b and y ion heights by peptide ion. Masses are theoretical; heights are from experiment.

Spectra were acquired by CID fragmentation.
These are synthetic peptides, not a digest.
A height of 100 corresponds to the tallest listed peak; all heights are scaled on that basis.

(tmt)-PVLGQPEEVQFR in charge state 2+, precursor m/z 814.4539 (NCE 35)
322.187 2 y2, 426.291 43 b2, 450.246 3 y3, 516.759 1 y8^2+, 539.375 45 b3, 549.314 36 y4, 596.397 23 b4, 678.357 34 y5,
724.456 100 b5, 807.400 1 y6, 904.452 86 y7, 950.551 26 b7, 1032.511 11 y8, 1079.593 41 b8, 1089.532 96 y9, 1178.662 16 b9,
1202.616 44 y10, 1301.685 9 y11, 1306.720 11 b10, 1453.789 10 b11

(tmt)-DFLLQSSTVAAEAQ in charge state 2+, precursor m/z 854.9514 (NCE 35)
345.197 1 b1, 347.156 7 y3, 418.193 8 y4, 489.230 39 y5, 492.266 3 b2, 588.299 9 y6, 605.350 14 b3, 689.346 4 y7,
718.434 25 b4, 776.378 5 y8, 863.411 1 y9, 933.524 11 b6, 991.469 11 y10, 1020.556 9 b7, 1104.553 9 y11, 1121.604 14 b8,
1217.637 1 y12, 1220.672 100 b9, 1291.710 32 b10, 1362.747 29 b11, 1364.706 3 y13, 1491.789 29 b12, 1562.826 11 b13

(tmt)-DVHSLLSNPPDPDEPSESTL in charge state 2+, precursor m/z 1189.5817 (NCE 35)
345.197 2 b1, 444.266 3 b2, 581.324 8 b3, 633.309 19 y6, 668.357 8 b4, 751.396 3 b12^2+, 762.352 4 y7, 781.441 16 b5,
808.910 1 b13^2+, 873.431 2 b14^2+, 894.525 33 b6, 965.473 3 b16^2+, 974.431 50 y9, 981.557 9 b7, 1029.995 2 b17^2+, 1073.510 1 b18^2+,
1089.458 2 y10, 1095.600 100 b8, 1124.034 1 b19^2+, 1192.652 4 b9, 1283.564 90 y12, 1397.607 7 y13, 1404.732 68 b11, 1484.639 4 y14,
1597.723 2 y15, 1616.812 11 b13, 1745.854 11 b14

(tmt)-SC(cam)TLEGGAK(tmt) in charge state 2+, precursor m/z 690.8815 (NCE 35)
317.202 10 b1, 376.276 33 y1, 402.245 2 y6^2+, 447.313 12 y2, 452.769 1 y7^2+, 477.233 14 b2, 504.334 14 y3, 532.784 4 y8^2+,
561.356 100 y4, 578.281 35 b3, 803.482 23 y6, 820.407 84 b5, 877.429 14 b6, 904.530 18 y7, 934.450 16 b7, 1005.487 25 b8,
1064.561 20 y8

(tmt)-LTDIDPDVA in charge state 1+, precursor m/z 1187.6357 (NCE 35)
444.302 1 b2, 559.329 19 b3, 672.413 8 b4, 787.440 100 b5, 999.520 28 b7, 1098.588 19 b8

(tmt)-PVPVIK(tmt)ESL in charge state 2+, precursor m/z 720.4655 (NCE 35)
327.223 2 b1, 426.291 50 b2, 523.344 1 b3, 546.881 8 b6^2+, 611.402 41 b7^2+, 622.413 9 b4, 654.918 20 b8^2+, 705.434 13 y4,
735.497 5 b5, 818.518 9 y5, 917.587 2 y6, 1014.640 100 y7, 1113.708 5 y8

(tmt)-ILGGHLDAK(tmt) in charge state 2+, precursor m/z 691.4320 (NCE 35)
343.254 22 b1, 376.276 22 y1, 447.313 100 y2, 456.338 18 b2, 463.766 2 y7^2+, 468.279 1 b7^2+, 503.798 5 b8^2+, 513.360 11 b3,
520.309 8 y8^2+, 562.340 22 y3, 570.381 16 b4, 675.424 30 y4, 707.440 11 b5, 812.483 11 y5, 820.524 10 b6, 869.504 14 y6,
926.526 35 y7, 935.551 91 b7, 1006.588 9 b8, 1039.610 37 y8

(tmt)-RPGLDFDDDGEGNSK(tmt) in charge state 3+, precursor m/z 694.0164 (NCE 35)
376.276 8 y1, 384.732 66 b5^2+, 386.271 8 b1, 458.266 4 b6^2+, 463.308 15 y2, 515.780 83 b7^2+, 525.749 2 y8^2+, 573.293 68 b8^2+,
577.351 8 y3, 583.262 3 y9^2+, 630.807 100 b9^2+, 634.372 36 y4, 659.317 8 b10^2+, 723.839 19 b11^2+, 752.349 12 b12^2+, 763.415 4 y5,
768.457 4 b5, 809.371 16 b13^2+, 820.436 61 y6, 847.889 6 y14^2+, 852.887 3 b14^2+, 935.463 28 y7, 1030.552 2 b7, 1050.490 19 y8,
1145.579 2 b8, 1165.517 2 y9, 1260.606 2 b9, 1312.585 12 y10

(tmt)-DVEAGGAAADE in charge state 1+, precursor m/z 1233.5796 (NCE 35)
345.197 2 b1, 444.266 6 b2, 573.308 26 b3, 644.345 20 b4, 701.367 13 b5, 758.388 26 b6, 829.425 43 b7, 900.462 48 b8,
971.500 35 b9, 1086.526 100 b10

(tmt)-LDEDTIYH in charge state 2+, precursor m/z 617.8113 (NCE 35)
319.140 33 y2, 343.254 2 b1, 432.224 3 y3, 458.281 13 b2, 533.272 18 y4, 587.324 8 b3, 648.299 3 y5, 702.351 36 b4,
777.341 6 y6, 803.398 24 b5, 892.368 2 y7, 916.482 72 b6, 1079.546 100 b7

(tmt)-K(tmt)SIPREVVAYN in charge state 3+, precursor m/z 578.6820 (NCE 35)
294.218 3 b1^2+, 296.124 2 y2, 337.734 7 b2^2+, 394.276 19 b3^2+, 466.230 2 y4, 474.251 1 y8^2+, 520.853 2 b5^2+, 530.793 2 y9^2+,
565.298 4 y5, 574.309 2 y10^2+, 585.374 4 b6^2+, 587.428 2 b1, 634.908 11 b7^2+, 674.460 1 b2, 684.442 19 b8^2+, 694.341 10 y6,
719.961 100 b9^2+, 787.544 10 b3, 801.493 51 b10^2+, 947.495 5 y8

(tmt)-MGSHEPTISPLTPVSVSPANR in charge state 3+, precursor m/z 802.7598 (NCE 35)
386.186 7 b5^2+, 434.713 5 b6^2+, 457.252 9 y4, 463.756 11 y9^2+, 485.237 10 b7^2+, 505.264 8 b3, 514.280 7 y10^2+, 541.779 9 b8^2+,
544.284 17 y5, 585.295 36 b9^2+, 619.349 25 y12^2+, 633.821 7 b10^2+, 642.323 10 b4, 643.352 12 y6, 662.865 8 y13^2+, 690.363 43 b11^2+,
719.407 13 y14^2+, 730.384 19 y7, 740.887 69 b12^2+, 769.930 6 y15^2+, 771.366 81 b5, 789.413 7 b13^2+, 818.457 13 y16^2+, 829.453 8 y8,
838.948 15 b14^2+, 868.418 2 b6, 882.978 8 y17^2+, 926.505 100 y9, 951.508 1 y18^2+, 969.466 3 b7, 975.514 4 b17^2+, 995.024 1 y19^2+,
1024.040 2 b18^2+, 1027.553 19 y10, 1059.559 1 b19^2+, 1082.550 12 b8, 1116.580 2 b20^2+, 1140.637 5 y11, 1169.582 17 b9, 1237.690 33 y12,
1324.722 14 y13, 1379.719 2 b11, 1437.806 2 y14, 1480.767 1 b12